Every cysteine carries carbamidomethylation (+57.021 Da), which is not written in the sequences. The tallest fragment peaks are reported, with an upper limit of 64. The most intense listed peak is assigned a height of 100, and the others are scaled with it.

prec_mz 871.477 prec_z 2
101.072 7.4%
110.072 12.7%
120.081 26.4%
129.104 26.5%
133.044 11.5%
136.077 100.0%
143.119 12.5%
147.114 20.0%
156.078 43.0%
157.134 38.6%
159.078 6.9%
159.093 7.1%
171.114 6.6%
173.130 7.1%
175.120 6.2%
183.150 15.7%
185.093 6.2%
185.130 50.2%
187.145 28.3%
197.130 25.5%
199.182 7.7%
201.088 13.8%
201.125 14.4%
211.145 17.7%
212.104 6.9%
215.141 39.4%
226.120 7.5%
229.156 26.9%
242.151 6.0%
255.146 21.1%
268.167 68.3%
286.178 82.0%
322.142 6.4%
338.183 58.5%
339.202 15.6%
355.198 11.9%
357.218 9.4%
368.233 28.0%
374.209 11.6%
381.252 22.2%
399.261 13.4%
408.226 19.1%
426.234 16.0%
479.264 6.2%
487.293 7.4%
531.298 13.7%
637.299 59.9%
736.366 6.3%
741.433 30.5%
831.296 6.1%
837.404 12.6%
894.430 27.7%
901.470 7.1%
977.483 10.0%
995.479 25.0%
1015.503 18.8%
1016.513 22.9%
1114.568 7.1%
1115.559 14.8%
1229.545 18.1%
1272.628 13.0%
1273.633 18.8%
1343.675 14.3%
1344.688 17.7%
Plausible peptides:
1. AITIASAVNCPLYIVH, probability 99%
Mods: only the fixed ones
Elemental formula: C79H128N20O22S
Matched intensity: 62%
Backbone bonds with an ion: 12 of 15
Neutral mass: 1740.939 Da
Peaks accounted for:
y1	156.078
y2	255.146
y3	368.233
y4	531.298
y6	741.433
y7	901.470
y8	1015.503
y9	1114.568
y11	1272.628
y12	1343.675
b2	185.130
b3	286.178
b4	399.261
b3-H2O	268.167
b4-H2O	381.252
a2	157.134
internal AV-CO	143.119
internal AS	159.078
internal AV	171.114
internal PL-CO	183.150
internal IT-CO	187.145
internal IT-H2O	197.130
internal PL	211.145
internal IT	215.141
internal PLY	374.209
internal PLYI	487.293
imm H	110.072
imm C(cam)	133.044
imm Y	136.077
y8 iso1	1016.513
y11 iso1	1273.633
y12 iso1	1344.688

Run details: The sample under study is from Homo sapiens. The sample: method: Q Exactive, LC-MS/MS. These are HCD spectra.